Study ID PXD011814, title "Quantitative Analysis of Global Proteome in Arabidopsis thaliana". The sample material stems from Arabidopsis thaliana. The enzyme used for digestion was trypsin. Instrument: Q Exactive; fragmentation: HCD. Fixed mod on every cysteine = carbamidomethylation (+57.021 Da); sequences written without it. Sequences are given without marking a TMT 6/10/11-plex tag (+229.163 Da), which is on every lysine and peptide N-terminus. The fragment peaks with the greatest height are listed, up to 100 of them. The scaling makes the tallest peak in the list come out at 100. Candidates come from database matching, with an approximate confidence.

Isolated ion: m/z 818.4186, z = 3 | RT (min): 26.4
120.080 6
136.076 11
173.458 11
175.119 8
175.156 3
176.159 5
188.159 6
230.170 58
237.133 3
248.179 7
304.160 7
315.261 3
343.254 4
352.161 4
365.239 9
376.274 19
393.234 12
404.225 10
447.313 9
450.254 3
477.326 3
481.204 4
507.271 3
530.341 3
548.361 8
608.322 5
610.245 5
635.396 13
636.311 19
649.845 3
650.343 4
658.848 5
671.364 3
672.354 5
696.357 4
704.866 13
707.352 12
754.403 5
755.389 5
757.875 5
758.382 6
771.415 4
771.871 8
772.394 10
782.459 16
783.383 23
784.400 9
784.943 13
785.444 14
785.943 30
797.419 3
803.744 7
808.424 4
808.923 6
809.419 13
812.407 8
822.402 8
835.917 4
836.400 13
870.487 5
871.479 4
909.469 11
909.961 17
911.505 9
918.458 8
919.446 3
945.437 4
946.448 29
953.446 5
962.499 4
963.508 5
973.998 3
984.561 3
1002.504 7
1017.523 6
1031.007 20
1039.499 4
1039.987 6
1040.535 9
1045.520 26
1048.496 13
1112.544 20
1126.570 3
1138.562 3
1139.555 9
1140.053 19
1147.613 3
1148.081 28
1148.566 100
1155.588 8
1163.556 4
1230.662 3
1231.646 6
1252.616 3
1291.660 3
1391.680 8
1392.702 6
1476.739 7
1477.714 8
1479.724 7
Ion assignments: y(1) = 376.274, y(2) = 447.313, y(3) = 548.361, y(4) = 635.396, y(5) = 782.459, y(6) = 911.505, y(7) = 1040.535, y(8) = 1155.588, y(10)^2+ = 704.866, y(11)^2+ = 754.403, y(12)^2+ = 835.917, y(13)^2+ = 909.469, y(14)^2+ = 973.998, y(15)^2+ = 1002.504, y(16)^2+ = 1031.007, b(1) = 393.234, b(2) = 450.254, b(3) = 507.271, b(4) = 636.311, b(5) = 783.383, b(6) = 946.448, b(7) = 1045.520, b(9)^2+ = 649.845, b(10)^2+ = 707.352, b(11)^2+ = 771.871, b(12)^2+ = 836.400, b(14)^2+ = 953.446, b(16)^2+ = 1039.499, y(3)-18 = 530.341, y(8)-17 = 1138.562, y(10)-17 = 1391.680, y(10)-17^2+ = 696.357, a(1) = 365.239, a(4) = 608.322, a(5) = 755.389, a(6) = 918.458, a(7) = 1017.523, p-18^3+ = 812.407, Imm-F = 120.080, Imm-Y = 136.076, whole tag = 230.170, b(9)^2+ M+1 = 650.343
Best hit: YGGEFYVPRDEEFSTAK
Probability correct: 0.99
Also possible: none in contention
Chemical formula: C107[13C]8H167N23[15N]2O34
Matched intensity: 47%
Neutral mass: 2452.234 Da
Residues whose order the peaks leave open: P8-R9